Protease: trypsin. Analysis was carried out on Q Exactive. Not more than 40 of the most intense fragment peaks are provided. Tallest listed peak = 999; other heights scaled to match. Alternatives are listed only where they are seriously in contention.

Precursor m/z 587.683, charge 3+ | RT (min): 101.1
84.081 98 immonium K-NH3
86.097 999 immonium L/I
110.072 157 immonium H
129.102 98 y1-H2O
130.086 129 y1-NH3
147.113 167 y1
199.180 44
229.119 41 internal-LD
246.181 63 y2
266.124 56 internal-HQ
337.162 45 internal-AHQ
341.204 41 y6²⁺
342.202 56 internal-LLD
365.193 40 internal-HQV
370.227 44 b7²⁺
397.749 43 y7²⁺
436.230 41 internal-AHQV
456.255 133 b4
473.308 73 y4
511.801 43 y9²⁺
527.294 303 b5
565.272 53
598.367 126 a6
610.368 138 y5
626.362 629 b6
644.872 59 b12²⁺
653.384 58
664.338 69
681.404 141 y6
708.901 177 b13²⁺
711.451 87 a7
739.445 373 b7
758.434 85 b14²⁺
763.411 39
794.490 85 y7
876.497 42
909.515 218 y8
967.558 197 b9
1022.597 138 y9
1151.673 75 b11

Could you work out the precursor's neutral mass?
From (m/z − 1.00728) × 3 we get 1760.027 Da.

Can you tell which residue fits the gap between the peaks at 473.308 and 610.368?
With a residue mass of 137.059, histidine (H) matches the gap of 137.060.

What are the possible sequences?
1. RALDAVLLDLAHQVVK (0.99)

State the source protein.
Arginine biosynthesis bifunctional protein ArgJ (argJ, A0ABX6EEW3, Methylocystis rosea), residues 269 to 284.

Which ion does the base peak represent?
m/z 86.097 = immonium L/I; the immonium ion of leucine or isoleucine.

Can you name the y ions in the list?
y1, y2, y4, y5, y6, y7, y8 and y9.